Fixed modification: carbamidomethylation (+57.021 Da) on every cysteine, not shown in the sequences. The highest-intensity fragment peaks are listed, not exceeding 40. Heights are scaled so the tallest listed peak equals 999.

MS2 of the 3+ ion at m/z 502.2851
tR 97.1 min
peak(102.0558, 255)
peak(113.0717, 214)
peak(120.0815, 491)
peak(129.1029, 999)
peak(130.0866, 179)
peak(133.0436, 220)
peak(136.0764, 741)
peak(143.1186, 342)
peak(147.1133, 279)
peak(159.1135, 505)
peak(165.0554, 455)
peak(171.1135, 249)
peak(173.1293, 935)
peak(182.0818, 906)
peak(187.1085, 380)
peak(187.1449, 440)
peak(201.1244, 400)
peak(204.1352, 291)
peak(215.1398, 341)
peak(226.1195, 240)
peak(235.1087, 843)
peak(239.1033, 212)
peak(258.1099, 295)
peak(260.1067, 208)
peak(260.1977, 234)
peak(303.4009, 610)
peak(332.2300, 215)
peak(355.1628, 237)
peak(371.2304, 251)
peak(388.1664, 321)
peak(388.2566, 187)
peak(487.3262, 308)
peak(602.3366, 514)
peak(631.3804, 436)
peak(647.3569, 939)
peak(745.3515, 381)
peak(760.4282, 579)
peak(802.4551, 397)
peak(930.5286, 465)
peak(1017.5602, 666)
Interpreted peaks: 102.0558 = E immonium; 129.1029 = y1-H2O; 130.0866 = y1-NH3; 147.1133 = y1; 159.1135 = a2; 187.1085 = b2; 204.1352 = y2; 332.2300 = y3; 371.2304 = int. ELK; 631.3804 = y6; 760.4282 = y7; 930.5286 = y9; 1017.5602 = y10
Assignment: VSSTLSGLEGELKGK
Match probability: 90%
Modifications: none
Calculated mass: 1503.8144 Da
Share of listed intensity explained: 32%
Organism: Drosophila melanogaster
Observed mass: 1503.833 Da
Order not shown by the fragments: V1-S2, S3-L5, G7-L8, G10-L12

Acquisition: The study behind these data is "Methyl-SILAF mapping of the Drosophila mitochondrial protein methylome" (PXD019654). The specimen is from Drosophila melanogaster. Proteins were digested with trypsin. Fragmentation used: HCD.